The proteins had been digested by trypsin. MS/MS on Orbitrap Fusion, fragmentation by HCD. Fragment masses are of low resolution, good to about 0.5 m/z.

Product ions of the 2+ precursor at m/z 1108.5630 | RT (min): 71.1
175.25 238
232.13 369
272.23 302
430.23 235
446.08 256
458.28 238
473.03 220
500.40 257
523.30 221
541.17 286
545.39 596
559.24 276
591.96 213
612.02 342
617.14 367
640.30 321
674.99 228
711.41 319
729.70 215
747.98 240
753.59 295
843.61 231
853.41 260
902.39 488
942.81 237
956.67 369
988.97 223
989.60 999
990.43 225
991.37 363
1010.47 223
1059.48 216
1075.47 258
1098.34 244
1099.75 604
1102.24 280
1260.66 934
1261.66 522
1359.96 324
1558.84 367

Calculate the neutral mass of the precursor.
By the relation M = (m/z − 1.00728) × 2, M is 2215.111 Da.

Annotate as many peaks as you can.
  175.25 y1 +R
  232.13 y2 +G
  902.39 y9
  989.60 y10 +S
  1260.66 y13 +GTI
  1359.96 y14 +V
  1558.84 y16 +AQ
  1059.48 y22^2+
  272.23 b3 +VTA
  729.70 b8
  956.67 b10 +QV
  640.30 b7-H2O
  711.41 b8-H2O
  545.39 y5 or b6
  1099.75 parent-H2O^2+
  990.43 y10 isotope
  1261.66 y13 isotope

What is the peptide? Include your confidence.
VTASDAIAQVGTISANGDAEIGR (prob. 99%)